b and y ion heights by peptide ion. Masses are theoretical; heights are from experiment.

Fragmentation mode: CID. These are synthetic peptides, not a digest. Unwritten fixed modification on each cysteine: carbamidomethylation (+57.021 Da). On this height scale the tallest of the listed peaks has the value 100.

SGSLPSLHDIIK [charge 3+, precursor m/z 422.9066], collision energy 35
145.0608 9 b2
147.1128 1 y1
232.0928 4 b3
313.1870 3 y5(2+)
345.1768 4 b4
373.2809 2 y3
413.2451 3 y7(2+)
461.7715 100 y8(2+)
488.3079 2 y4
518.3135 26 y9(2+)
560.8035 2 b11(2+)
561.8295 86 y10(2+)
590.3402 14 y11(2+)
625.3668 2 y5
922.5356 2 y8

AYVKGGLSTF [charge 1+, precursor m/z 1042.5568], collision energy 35
334.1761 10 b3
354.1660 1 y3
462.2711 11 b4
519.2925 14 b5
524.2715 6 y5
576.3140 17 b6
581.2930 6 y6
689.3981 86 b7
709.3879 100 y7
776.4301 50 b8
808.4564 48 y8
877.4778 70 b9
971.5197 5 y9

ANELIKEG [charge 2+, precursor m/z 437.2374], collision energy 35
186.0873 24 b2
205.0819 9 y2
280.1761 1 y5(2+)
315.1299 28 b3
333.1768 70 y3
335.2001 9 b6(2+)
344.6974 13 y6(2+)
399.7214 55 b7(2+)
401.7189 11 y7(2+)
428.2140 100 b4
446.2609 59 y4
541.2980 45 b5
559.3450 42 y5
669.3930 11 b6
688.3876 44 y6
798.4356 2 b7

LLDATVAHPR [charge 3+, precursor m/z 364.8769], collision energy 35
227.1754 11 b2
272.1717 2 y2
340.6956 3 y6(2+)
376.2141 4 y7(2+)
409.2306 2 y3
433.7276 100 y8(2+)
480.2677 3 y4
490.2696 11 y9(2+)

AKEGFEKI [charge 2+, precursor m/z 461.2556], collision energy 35
132.1019 1 y1
200.1394 31 b2
260.1969 16 y2
329.1819 21 b3
386.2034 7 b4
389.2395 6 y3
395.7083 12 b7(2+)
425.7371 24 y7(2+)
533.2719 6 b5
536.3079 5 y4
593.3293 41 y5
662.3144 30 b6
722.3719 100 y6
790.4094 25 b7

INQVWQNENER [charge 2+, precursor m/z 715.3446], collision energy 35
228.1343 4 b2
304.1616 3 y2
356.1928 19 b3
418.2045 8 y3
455.2613 21 b4
488.2176 1 y7(2+)
547.2471 7 y4
601.7811 21 y9(2+)
641.3406 14 b5
658.8026 9 y10(2+)
661.2900 30 y5
769.3992 14 b6
789.3486 32 y6
883.4421 4 b7
975.4279 100 y7
1012.4847 4 b8
1074.4963 23 y8
1126.5276 2 b9
1202.5549 7 y9
1255.5702 4 b10

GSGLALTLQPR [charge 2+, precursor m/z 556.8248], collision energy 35
175.1190 4 y1
202.0822 1 b3
272.1717 85 y2
315.1663 12 b4
386.2034 27 b5
400.2303 84 y3
456.2873 3 y8(2+)
484.7980 5 y9(2+)
499.2875 37 b6
513.3143 59 y4
528.3140 2 y10(2+)
600.3351 21 b7
614.3621 100 y5
713.4192 39 b8
727.4461 78 y6
798.4832 66 y7
841.4778 74 b9
938.5306 1 b10